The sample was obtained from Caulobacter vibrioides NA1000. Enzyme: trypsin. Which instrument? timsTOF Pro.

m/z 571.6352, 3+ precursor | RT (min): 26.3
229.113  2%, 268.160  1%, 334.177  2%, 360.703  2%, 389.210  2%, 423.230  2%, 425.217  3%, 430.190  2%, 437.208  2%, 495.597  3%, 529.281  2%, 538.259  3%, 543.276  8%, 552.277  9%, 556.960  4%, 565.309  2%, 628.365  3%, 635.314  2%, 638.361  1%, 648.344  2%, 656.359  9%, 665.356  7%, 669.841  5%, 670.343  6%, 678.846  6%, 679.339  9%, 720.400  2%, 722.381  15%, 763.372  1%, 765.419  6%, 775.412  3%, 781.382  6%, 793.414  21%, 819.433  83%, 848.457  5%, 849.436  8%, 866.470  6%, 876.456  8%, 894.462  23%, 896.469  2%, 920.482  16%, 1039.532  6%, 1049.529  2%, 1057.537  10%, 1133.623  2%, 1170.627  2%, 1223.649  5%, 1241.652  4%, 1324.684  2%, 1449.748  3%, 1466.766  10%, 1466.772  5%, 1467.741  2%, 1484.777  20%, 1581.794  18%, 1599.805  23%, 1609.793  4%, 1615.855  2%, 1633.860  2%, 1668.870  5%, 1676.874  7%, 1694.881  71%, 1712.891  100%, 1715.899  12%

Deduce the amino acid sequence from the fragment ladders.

The precursor appears at m/z 571.6352 with charge 3+; its neutral mass is 1711.884 Da.

Series: y; read from: C-terminus; start: water plus a proton (19.018):
y(n) 389.210: +370.192 = a gap (residues unknown)
y(n) 552.277: +163.067 = Y
y(n) 665.356: +113.079 = L/I
y(n) 722.381: +57.025 = G
y(n) 819.433: +97.052 = P
y(n) 920.482: +101.049 = T
y(n) 1057.537: +137.055 = H
y(n) 1170.627: +113.090 = L/I
y(n) 1241.652: +71.025 = A
y(n) 1484.777: +243.125 = a gap (could be D + K, or R + S, in either order)
y(n) 1599.805: +115.028 = D
Remainder from the last y ion to MH+: 113.09 = L/I

The b ladder begins at 1.007 (a proton) and is read from the N-terminus:
b(n) 543.276: +542.269 = a gap (residues unknown)
b(n) 656.359: +113.083 = L/I
b(n) 793.414: +137.055 = H
b(n) 894.462: +101.048 = T
b(n) 1324.684: +430.222 = a gap (residues unknown)
Gap from the last b ion to MH+ - H2O: 370.20 = a gap (residues unknown)

Result: LD[243.125 Da]ALHTPGLY[370.192 Da], incomplete where a mass is shown. I and L are not distinguished.

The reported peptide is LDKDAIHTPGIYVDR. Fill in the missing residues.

KD accounts for the 243.125 gap (calc. 243.122).
VDR accounts for the 370.192 gap (calc. 370.196).
Peptide mass: 1711.889 Da (calculated).

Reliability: confident
Marked peaks:
334.177,int(GIY)
389.210,y(3)
423.230,int(AIHT)
430.190,int(DKDA)
495.597,y(13)+++
543.276,b(5)
552.277,y(4)
628.365,a(6)
656.359,b(6)
665.356,y(5)
669.841,y(12)-H2O++
670.343,y(12)-H2O++ isotope
678.846,y(12)++
722.381,y(6)
765.419,a(7)
775.412,b(7)-H2O
793.414,b(7)
819.433,y(7)
866.470,a(8)
876.456,b(8)-H2O
894.462,b(8)
920.482,y(8)
1039.532,y(9)-H2O
1057.537,y(9)
1170.627,y(10)
1223.649,y(11)-H2O
1241.652,y(11)
1324.684,b(12)
1466.772,y(13)-H2O
1467.741,y(13)-NH3
1484.777,y(13)
1581.794,y(14)-H2O
1599.805,y(14)
1712.891,precursor